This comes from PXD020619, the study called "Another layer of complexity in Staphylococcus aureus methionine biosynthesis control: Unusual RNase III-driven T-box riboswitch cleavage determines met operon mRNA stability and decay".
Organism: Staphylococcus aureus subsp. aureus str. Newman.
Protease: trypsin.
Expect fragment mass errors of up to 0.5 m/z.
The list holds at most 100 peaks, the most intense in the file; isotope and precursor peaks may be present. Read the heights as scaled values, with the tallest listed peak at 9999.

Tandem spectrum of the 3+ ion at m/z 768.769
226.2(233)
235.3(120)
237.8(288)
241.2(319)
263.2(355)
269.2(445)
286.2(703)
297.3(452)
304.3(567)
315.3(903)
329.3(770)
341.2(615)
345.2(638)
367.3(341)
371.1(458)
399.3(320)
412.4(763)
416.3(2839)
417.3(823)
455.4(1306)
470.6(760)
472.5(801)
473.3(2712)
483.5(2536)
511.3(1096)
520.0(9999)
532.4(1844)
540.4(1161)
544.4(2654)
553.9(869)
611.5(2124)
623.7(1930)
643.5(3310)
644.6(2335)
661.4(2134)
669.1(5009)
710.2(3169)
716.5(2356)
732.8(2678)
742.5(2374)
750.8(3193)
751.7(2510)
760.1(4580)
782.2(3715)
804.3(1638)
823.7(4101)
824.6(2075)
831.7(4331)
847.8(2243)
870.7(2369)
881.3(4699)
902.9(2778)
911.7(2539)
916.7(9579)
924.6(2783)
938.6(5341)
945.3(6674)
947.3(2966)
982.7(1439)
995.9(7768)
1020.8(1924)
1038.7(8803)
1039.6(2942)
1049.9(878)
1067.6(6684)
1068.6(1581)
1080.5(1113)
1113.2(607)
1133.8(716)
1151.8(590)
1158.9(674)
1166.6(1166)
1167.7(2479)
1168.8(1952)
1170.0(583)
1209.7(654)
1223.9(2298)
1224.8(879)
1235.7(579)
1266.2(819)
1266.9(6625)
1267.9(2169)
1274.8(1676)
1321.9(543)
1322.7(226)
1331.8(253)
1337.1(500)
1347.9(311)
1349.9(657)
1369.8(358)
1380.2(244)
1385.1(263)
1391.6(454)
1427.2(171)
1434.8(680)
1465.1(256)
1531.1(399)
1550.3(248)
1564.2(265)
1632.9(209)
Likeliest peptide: GAIVAAGAIVTQDVPAGAVVAGTPAK (firm)
Formula: C102H174N28O32
Monoisotopic mass: 2303.2849 Da
Intensity explained: 61%
Marked peaks: 297.3 y3-H2O, 315.3 y3, 341.2 b4, 399.3 y4-NH3, 412.4 b5, 416.3 y4, 417.3 y4 isotope, 455.4 y5-H2O or a6, 473.3 y5, 483.5 b6, 520.0 y12^2+, 540.4 b7, 544.4 y6, 611.5 b8, 643.5 y7, 742.5 y8, 782.2 b18^2+, 823.7 b10, 824.6 b10 isotope, 831.7 b19^2+, 847.8 y18^2+, 870.7 y10, 881.3 b20^2+, 911.7 y20^2+, 916.7 b21^2+, 924.6 b11, 945.3 b22^2+, 947.3 y21^2+, 982.7 y22^2+, 995.9 b23^2+, 1020.8 y12-H2O, 1038.7 y12, 1039.6 y12 isotope, 1167.7 b13, 1168.8 b13 isotope, 1266.9 b14, 1267.9 b14 isotope, 1434.8 b16